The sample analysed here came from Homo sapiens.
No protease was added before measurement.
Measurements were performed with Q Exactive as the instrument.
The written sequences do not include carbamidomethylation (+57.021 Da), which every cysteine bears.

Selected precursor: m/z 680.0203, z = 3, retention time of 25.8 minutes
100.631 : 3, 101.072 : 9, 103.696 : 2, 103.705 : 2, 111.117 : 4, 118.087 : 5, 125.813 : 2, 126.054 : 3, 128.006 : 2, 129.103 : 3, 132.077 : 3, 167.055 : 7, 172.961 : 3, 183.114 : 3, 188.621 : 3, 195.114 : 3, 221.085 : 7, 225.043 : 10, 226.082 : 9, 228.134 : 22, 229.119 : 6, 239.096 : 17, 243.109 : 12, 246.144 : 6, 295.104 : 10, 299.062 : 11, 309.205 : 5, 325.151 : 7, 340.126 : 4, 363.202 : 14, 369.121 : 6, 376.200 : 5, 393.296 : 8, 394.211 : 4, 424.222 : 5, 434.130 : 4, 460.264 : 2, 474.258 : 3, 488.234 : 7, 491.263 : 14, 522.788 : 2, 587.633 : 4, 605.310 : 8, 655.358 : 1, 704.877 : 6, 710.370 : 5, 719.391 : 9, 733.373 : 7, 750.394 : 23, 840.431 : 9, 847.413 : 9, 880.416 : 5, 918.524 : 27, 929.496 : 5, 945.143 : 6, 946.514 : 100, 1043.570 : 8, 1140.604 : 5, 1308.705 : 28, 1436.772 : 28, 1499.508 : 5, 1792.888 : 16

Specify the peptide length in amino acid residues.
18 residues.

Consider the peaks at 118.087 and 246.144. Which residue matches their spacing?
Peak-to-peak difference 128.057; matches glutamine (Q), residue mass 128.059.

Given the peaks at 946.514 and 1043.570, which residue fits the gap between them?
The spacing comes out at 97.056. That corresponds to proline (P), residue mass 97.053.

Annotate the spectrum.
  118.087 y1 +V
  246.144 y2 +Q
  228.134 b2 +VQ
  750.394 b6
  424.222 b7++ +P
  946.514 b8 +V
  1043.570 b9 +P
  1140.604 b10 +P
  1308.705 b12 +PA
  1436.772 b13 +Q
  1792.888 b16 +NQN
  229.119 y2-NH3
  733.373 b6-NH3
  929.496 b8-NH3
  710.370 b13-NH3++
  195.114 int. PP
  243.109 int. QN
  363.202 int. PPPA
  394.211 int. PPAQ
  491.263 int. PPPAQ
  101.072 Imm-Q

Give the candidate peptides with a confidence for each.
VQEKQHPVPPPAQNQNQV (near certain)

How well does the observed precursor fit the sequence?
Against the calculated m/z of 680.0203, the error is -0.1 ppm.

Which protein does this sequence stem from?
Zyxin (ZYX, Q15942), residues 325 to 342.

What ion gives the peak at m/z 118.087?
The peak at m/z 118.087 is the ion y1, which here means the last residue (V), charge 1+.

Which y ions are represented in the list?
y1 and y2.